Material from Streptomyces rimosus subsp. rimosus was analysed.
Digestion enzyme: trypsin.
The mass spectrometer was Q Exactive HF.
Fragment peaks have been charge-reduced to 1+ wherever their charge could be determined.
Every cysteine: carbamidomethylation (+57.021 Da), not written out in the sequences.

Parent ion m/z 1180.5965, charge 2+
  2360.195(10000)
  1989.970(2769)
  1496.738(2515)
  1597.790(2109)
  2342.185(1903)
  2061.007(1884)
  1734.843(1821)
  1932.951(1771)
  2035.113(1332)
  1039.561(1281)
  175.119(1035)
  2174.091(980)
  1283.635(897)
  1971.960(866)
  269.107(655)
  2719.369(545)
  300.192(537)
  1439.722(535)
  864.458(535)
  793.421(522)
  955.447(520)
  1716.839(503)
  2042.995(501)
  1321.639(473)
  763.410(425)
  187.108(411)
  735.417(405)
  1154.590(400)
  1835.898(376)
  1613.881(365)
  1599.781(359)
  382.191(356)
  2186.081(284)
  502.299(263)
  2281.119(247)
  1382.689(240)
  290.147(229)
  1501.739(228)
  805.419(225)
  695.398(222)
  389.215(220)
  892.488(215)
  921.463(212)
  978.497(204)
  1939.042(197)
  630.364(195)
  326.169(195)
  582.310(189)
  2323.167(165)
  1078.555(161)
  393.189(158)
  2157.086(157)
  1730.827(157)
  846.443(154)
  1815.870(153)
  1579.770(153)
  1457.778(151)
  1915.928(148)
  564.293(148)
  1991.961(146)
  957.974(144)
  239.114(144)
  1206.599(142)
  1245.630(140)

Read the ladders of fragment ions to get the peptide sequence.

The 2+ precursor at m/z 1180.5965 corresponds to a neutral mass of 2359.178 Da.

y ladder (C-terminus first), start = water + proton (19.018):
y1 175.119: +156.101 = R
y2 290.147: +115.028 = D
y3 389.215: +99.068 = V
y4 502.299: +113.084 = L/I
y5 630.364: +128.065 = Q
y6 793.421: +163.057 = Y
y7 892.488: +99.067 = V
y8 1039.561: +147.073 = F
y9 1154.590: +115.029 = D
y10 1283.635: +129.045 = E
y11 1382.689: +99.054 = V
y12 1439.722: +57.033 = G
y13 1496.738: +57.016 = G
y14 1597.790: +101.052 = T
y15 1734.843: +137.053 = H
y16 1835.898: +101.055 = T
y17 1932.951: +97.053 = P
y18 1989.970: +57.019 = G
y19 2061.007: +71.037 = A
y20 2174.091: +113.084 = L/I
Gap from the last y ion to MH+: 186.09 = a gap that fits W, or S + V (order open)

Take a proton (1.007) as the start and read the b series from the N-terminus:
b2 187.108: +186.101 = a gap that fits S + V (order open)
b3 300.192: +113.084 = L/I
b? 763.410: +463.218 = a gap that this step does not resolve
b? 864.458: +101.048 = T
b? 978.497: +114.039 = tentatively N, or G + G
b? 1321.639: +343.142 = a gap that this step does not resolve
b? 1730.827: +409.188 = a gap that this step does not resolve
b? 2186.081: +455.254 = a gap that this step does not resolve
(MH+ - H2O) less the final b ion: 156.09 = R

Putting the steps together: [gap 186.101]LAGPTHTGGVEDFVYQLVDR. This is not a full sequence. Leu and Ile weigh the same, so both are written L.

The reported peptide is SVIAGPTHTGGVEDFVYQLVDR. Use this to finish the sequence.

186.101 Da is SV, whose residues add up to 186.100.
Whole peptide: calculated 2359.181 Da, measured 2359.178.

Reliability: 0.99
Assignments:
* 2360.195 = p
* 1989.970 = y18
* 1496.738 = y13
* 1597.790 = y14
* 2061.007 = y19
* 1734.843 = y15
* 1932.951 = y17
* 1039.561 = y8
* 175.119 = y1
* 2174.091 = y20
* 1283.635 = y10
* 300.192 = b3
* 1439.722 = y12
* 864.458 = b9
* 793.421 = y6
* 1716.839 = y15-H2O
* 2042.995 = y19-H2O
* 1321.639 = b14
* 763.410 = b8
* 187.108 = b2
* 735.417 = a8
* 1154.590 = y9
* 1835.898 = y16
* 2186.081 = b21
* 502.299 = y4
* 1382.689 = y11
* 290.147 = y2
* 389.215 = y3
* 892.488 = y7
* 978.497 = b11
* 630.364 = y5
* 393.189 = int(GPTH)
* 1730.827 = b17
* 846.443 = b9-H2O
* 1579.770 = y14-H2O
* 1915.928 = y17-NH3
* 957.974 = y17-H2O++
* 239.114 = int(TH)